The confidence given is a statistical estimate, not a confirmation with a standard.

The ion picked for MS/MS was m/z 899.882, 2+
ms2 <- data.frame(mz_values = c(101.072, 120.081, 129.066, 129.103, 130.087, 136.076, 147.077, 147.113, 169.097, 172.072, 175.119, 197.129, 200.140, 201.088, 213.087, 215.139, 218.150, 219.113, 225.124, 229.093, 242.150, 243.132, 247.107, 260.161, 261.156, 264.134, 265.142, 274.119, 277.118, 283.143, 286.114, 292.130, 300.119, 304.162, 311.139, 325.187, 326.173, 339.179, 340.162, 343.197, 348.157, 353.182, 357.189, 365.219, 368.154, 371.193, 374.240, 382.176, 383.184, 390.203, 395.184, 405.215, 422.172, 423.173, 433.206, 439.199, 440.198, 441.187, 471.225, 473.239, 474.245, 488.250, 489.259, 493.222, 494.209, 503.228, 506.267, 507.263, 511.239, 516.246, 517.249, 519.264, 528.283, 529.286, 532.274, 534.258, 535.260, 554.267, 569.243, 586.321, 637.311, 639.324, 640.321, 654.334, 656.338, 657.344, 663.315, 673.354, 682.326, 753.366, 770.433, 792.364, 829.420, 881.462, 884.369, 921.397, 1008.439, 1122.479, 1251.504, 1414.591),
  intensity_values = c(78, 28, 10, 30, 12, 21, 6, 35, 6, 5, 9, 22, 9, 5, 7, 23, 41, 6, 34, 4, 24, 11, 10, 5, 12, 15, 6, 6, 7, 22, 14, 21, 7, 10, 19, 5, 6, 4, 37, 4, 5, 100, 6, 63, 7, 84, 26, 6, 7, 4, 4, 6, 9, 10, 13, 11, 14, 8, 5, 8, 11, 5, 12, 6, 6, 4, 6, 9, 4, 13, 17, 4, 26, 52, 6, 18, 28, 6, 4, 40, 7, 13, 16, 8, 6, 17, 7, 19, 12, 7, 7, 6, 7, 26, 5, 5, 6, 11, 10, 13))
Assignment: GGNGVYENSEEMVEER (good, 90%)
Formula: C72H111N21O31S
Calculated monoisotopic mass: 1797.7476 Da
Share of listed intensity explained: 9%
Neutral mass: 1797.749 Da
Order taken from the database: G1-N3
Marked peaks:
- imm. Y, 136.076
- y(1), 175.119
- b(3), 229.093
- b(4), 286.114
- y(2), 304.162
- b(5)-NH3, 368.154
- y(3), 433.206
- y(4), 532.274
- y(5), 663.315
- y(6), 792.364
- y(7), 921.397
- y(8), 1008.439
- y(9), 1122.479
- y(10), 1251.504
- y(11), 1414.591

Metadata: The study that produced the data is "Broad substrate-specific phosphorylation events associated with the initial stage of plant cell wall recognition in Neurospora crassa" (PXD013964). Taxonomy: Neurospora crassa. Recorded for this sample: strain: FGSC 2489; genotype: wild type; medium: Vogel's salts, pre-grown on 2% sucrose; treatment: D-galacturonic acid + L-rhamnose; dose: 1 mM each; time: 2 minute. The digest was prepared with trypsin. The instrument was Q Exactive.